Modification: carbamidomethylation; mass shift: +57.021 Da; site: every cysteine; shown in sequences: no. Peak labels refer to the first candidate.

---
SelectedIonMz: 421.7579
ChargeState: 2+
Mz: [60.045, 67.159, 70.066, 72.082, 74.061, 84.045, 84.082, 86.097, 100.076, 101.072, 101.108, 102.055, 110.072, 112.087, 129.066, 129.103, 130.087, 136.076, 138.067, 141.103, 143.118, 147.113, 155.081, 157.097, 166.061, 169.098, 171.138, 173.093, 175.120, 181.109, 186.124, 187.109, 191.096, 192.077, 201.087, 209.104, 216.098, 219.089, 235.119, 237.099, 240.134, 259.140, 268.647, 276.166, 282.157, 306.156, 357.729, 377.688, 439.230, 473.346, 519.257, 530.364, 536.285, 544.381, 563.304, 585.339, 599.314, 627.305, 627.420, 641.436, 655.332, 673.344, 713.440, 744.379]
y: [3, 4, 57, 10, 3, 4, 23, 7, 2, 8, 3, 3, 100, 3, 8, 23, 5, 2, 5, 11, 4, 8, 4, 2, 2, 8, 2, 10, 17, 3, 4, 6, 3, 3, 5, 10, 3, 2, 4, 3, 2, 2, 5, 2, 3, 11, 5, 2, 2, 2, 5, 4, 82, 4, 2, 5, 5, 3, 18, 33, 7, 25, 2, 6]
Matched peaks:
mz,ion
147.11,y1 +K
530.36,y5
627.42,y6 +P
357.73,y7^2 +S
129.07,b2 +GA
216.10,b3 +S
129.10,y1-H2O
130.09,y1-NH3
101.07,a2
60.05,imm S
70.07,imm P
84.08,imm K-NH3
86.10,imm L/I
101.11,imm K
Putative peptide: GASPAALKK (50%)

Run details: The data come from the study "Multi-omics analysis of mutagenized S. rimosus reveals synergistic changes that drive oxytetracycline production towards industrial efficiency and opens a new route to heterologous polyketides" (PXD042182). Taxon: Streptomyces rimosus subsp. rimosus. Conditions of this sample: material: cells. Digested with trypsin. The mass spectrometer was Q Exactive HF. Where isotope peaks gave a fragment's charge, it was converted to its singly charged m/z.